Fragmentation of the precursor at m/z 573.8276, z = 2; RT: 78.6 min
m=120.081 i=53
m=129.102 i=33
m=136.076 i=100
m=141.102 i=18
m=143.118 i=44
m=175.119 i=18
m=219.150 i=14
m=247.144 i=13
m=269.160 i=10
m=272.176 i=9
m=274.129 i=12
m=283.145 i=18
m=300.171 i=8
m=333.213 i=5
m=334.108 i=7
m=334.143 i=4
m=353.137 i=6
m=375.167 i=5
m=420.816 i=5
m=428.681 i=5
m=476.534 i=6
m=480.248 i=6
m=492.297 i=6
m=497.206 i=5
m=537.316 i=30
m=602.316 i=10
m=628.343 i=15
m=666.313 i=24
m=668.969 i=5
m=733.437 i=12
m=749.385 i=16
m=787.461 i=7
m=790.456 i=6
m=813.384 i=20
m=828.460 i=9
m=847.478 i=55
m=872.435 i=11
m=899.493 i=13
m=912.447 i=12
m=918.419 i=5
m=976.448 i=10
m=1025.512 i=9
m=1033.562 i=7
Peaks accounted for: y1 = 175.119, y5²⁺ = 269.160, y2 = 272.176, b2 = 300.171, y5 = 537.316, y7 = 733.437, y8 = 790.456, y9 = 847.478, y10 = 1033.562
Match: LWGGPVPPAPR - 0.90
Chemical formula: C55H83N15O12 | Calculated monoisotopic mass: 1145.6346 Da | Explained intensity: 23% | Backbone bonds with an ion: 7 of 10 | Observed mass: 1145.641 Da

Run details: This one is from Homo sapiens. Recorded for this sample: strain: MDA-MB-231; material: cell lysate; extract: RNA pull-down with biotinylated antisense probe, on-bead tryptic digest. The digesting enzyme was trypsin. Run on Orbitrap Exploris 480, fragmented with HCD.